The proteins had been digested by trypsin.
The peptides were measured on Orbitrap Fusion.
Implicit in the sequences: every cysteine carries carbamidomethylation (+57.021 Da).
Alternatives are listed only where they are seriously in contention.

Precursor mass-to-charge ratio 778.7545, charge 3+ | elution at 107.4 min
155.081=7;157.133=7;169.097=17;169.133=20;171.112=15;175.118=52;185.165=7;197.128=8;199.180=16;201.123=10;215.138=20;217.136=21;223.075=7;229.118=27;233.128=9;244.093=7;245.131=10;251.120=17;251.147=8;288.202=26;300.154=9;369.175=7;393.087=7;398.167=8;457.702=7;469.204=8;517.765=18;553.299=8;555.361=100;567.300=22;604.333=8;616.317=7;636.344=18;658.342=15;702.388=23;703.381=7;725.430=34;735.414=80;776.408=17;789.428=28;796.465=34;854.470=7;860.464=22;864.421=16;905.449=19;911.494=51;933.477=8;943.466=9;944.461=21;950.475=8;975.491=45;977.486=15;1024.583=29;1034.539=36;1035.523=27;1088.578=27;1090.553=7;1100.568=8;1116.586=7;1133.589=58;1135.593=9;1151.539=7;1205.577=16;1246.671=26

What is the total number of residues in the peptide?
Number of residues: 22.

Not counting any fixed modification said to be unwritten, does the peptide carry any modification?
Yes, it has oxidation on M17.

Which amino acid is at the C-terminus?
Arginine (R).

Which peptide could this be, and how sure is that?
GITNLHVPSDVIIDASM[Oxidation]PAVIR - 99%

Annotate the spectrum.
- y1, 175.118
- y2, 288.202
- y5, 555.361
- y6, 702.388
- y7, 789.428
- y8, 860.464
- y9, 975.491
- y10, 1088.578
- b2, 171.112
- b6, 636.344
- b7, 735.414
- b10^2, 517.765
- b11, 1133.589
- b11^2, 567.300
- b12, 1246.671
- y7-64, 725.430
- y8-64, 796.465
- y9-64, 911.494
- y10-64, 1024.583
- b4-17, 369.175
- int(PA), 169.097
- int(VP-28), 169.133
- int(VP), 197.128
- int(ID-28), 201.123
- int(IT), 215.138
- int(ID), 229.118
- int(LH), 251.147
- int(IDA), 300.154

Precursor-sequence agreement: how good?
Using the theoretical m/z of 778.7544, one obtains an error of +0.2 ppm.

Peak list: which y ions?
y1, y2, y5, y6, y7, y8, y9 and y10.